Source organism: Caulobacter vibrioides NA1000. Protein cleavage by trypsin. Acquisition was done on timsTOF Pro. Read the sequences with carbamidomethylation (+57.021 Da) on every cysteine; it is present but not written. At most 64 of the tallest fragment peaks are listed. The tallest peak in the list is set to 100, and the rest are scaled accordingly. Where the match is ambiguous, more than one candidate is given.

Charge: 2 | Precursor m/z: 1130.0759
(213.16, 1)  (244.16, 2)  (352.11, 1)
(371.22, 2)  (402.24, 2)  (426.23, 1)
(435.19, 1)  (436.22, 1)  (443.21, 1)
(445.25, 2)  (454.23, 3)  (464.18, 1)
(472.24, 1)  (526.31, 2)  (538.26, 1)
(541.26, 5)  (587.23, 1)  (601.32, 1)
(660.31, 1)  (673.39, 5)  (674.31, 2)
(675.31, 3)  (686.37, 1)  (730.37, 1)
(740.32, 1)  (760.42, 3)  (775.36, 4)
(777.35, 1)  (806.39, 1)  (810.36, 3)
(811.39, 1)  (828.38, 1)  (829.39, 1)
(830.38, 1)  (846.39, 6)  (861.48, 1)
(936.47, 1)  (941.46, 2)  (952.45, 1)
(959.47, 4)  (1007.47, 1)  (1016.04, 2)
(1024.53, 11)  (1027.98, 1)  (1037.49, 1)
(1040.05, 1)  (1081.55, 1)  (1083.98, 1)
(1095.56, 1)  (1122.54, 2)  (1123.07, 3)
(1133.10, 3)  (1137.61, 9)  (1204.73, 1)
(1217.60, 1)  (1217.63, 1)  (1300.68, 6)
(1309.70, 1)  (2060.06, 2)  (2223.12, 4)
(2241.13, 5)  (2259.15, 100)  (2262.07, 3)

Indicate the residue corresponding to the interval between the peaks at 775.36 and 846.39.
For a gap of 71.03, the match is alanine (A), with residue mass 71.04.

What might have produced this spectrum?
1. EGLTASDTALYIYTSGTTGLPK	confident

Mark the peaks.
244.16  y2
454.23  b5-18
472.24  b5
541.26  b6-18
673.39  y7
674.31  b7
760.42  y8
775.36  b8
828.38  b9-18
846.39  b9
861.48  y9
941.46  b10-18
959.47  b10
1024.53  y10
1122.54  b11
1137.61  y11
1217.60  b12-18
1300.68  y12
2259.15  precursor

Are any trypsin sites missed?
No, none.

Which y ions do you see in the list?
y2, y7, y8, y9, y10, y11 and y12.